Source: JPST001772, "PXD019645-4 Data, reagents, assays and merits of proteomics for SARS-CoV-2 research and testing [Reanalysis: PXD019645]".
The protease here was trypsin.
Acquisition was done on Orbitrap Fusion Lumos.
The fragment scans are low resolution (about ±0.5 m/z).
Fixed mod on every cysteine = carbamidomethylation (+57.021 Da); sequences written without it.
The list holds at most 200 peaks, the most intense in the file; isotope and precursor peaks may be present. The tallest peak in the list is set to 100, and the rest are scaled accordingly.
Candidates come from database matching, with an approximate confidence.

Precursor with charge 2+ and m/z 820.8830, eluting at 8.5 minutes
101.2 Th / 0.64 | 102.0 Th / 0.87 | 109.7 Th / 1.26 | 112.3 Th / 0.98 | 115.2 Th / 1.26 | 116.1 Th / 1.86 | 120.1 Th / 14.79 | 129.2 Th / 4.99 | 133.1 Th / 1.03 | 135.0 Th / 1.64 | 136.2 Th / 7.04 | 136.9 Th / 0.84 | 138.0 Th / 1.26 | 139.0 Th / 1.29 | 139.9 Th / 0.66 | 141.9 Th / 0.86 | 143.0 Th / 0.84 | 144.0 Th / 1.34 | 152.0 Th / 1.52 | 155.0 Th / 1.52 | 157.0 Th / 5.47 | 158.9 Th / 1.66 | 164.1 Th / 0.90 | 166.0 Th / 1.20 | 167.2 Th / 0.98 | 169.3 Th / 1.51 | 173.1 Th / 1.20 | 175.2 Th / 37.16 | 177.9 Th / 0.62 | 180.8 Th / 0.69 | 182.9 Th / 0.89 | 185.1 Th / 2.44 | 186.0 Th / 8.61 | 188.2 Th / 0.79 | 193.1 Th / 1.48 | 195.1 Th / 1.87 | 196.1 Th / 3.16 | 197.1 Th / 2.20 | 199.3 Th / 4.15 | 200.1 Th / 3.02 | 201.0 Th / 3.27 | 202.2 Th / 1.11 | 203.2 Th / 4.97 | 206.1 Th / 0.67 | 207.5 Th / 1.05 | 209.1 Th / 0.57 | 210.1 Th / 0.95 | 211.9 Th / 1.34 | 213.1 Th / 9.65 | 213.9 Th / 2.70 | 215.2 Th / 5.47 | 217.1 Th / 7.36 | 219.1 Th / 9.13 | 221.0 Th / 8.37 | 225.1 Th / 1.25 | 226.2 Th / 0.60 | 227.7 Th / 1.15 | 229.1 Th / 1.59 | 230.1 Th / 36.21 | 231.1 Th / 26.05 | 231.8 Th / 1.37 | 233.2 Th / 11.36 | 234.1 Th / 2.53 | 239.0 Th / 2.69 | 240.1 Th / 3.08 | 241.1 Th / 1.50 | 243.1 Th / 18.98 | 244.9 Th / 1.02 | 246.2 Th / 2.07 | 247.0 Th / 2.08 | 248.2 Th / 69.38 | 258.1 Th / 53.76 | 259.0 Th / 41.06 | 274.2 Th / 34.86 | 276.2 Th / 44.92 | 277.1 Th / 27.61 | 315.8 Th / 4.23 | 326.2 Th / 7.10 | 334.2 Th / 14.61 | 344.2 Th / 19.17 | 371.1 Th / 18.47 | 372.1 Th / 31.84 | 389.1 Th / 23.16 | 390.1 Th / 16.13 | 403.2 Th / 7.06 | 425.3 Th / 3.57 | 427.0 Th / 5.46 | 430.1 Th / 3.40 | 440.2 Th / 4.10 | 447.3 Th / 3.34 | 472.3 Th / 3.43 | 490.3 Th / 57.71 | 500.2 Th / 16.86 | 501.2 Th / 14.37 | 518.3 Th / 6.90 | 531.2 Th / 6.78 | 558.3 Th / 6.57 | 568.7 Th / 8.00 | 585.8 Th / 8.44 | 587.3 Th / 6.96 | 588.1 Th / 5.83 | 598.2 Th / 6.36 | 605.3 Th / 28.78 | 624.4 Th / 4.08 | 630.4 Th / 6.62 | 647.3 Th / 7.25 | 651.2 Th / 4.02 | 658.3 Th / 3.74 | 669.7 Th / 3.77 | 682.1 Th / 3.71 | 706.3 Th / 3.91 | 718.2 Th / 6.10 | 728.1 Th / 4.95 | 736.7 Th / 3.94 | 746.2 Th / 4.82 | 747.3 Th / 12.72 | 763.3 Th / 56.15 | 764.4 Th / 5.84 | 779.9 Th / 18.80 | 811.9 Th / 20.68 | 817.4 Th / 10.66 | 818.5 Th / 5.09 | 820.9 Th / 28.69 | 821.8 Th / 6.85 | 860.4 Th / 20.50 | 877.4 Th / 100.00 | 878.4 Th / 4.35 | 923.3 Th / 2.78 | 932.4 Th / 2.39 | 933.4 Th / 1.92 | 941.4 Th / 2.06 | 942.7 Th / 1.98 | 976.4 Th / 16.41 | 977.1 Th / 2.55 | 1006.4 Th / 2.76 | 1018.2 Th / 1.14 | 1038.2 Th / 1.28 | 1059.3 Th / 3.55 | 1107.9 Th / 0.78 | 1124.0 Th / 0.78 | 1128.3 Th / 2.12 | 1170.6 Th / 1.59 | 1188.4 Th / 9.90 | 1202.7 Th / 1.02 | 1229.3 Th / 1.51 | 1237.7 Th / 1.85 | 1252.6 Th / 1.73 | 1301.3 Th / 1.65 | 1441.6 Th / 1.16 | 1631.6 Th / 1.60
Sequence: QFIEM(ox)VNGTDSEVR [99%]
PTMs: oxidation on M5 | Calculated mass: 1639.7512 Da | Precursor mass error: +0.2 ppm | Bonds covered: 12 of 13 | Stretches of unproven order: Q1-F2
Interpreted peaks:
120.1: imm F
157.0: y1-H2O+
175.2: y1+
248.2: a2+
258.1: b2-H2O+
274.2: y2+
276.2: b2+
371.1: b3-H2O+
372.1: b3-NH3+
389.1: b3+
403.2: y3+
472.3: y4-H2O+
490.3: y4+
500.2: b4-H2O+
518.3: b4+
587.3: y5-H2O+
605.3: y5+
647.3: b5-H2O+
706.3: y6+
747.3: b6-NH3+
763.3: y7+
764.4: b6+
811.9: precursor-H2O++
860.4: b7-H2O+ or y8-NH3+
877.4: y8+
878.4: b7+
976.4: y9+